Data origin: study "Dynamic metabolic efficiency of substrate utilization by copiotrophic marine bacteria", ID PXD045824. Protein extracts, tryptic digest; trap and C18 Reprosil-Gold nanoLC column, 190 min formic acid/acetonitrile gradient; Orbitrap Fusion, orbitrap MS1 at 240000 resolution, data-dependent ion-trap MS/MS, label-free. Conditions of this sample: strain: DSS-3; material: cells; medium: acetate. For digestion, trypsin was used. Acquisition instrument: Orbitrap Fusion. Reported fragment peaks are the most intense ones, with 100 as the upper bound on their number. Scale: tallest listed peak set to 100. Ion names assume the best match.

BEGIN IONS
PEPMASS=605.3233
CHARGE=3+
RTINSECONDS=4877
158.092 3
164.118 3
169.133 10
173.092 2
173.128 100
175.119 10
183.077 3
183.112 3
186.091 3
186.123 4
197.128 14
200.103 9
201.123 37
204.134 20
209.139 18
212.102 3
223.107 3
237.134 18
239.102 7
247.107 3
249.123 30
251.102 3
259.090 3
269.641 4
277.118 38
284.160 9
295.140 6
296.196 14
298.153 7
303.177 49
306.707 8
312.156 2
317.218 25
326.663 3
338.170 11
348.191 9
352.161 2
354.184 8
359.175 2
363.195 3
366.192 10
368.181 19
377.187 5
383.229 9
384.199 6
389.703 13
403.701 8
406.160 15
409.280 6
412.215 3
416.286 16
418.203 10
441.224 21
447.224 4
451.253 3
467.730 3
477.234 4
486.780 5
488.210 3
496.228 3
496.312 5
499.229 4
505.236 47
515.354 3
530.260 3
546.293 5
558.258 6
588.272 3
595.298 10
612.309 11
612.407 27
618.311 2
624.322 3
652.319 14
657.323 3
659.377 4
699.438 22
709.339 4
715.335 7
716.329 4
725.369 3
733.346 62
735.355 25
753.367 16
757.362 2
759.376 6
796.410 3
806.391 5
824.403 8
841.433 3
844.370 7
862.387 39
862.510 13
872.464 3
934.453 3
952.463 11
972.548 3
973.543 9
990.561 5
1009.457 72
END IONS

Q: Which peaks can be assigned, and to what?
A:
612.407	y6
735.355	b8-H2O
317.218	y3
699.438	y7
441.224	b4
204.134	y2
368.181	b8-H2O^2+
209.139	a2
237.134	b2
416.286	y4
753.367	b8
652.319	b7
296.196	PVV internal
862.510	y8
952.463	b10
366.192	b3-H2O
595.298	b6
284.160	SPV internal
973.543	y9-NH3
383.229	SPVV internal
403.701	b9-H2O^2+
824.403	b9
306.707	y6^2+
298.153	b6^2+
384.199	b3
409.280	PVVL internal
486.780	y9-H2O^2+
806.391	b9-H2O
377.187	b8^2+
990.561	y9
447.224	YSPV internal
186.123	y2-H2O
269.641	b5^2+
624.322	a7
725.369	a8
467.730	b10-H2O^2+
515.354	y5
326.663	b7^2+
212.102	GPG internal
796.410	a9
972.548	y9-H2O
934.453	b10-H2O

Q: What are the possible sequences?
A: HVFGPGGTAQYSPVVLGK
Confidence in the match: secure, 99%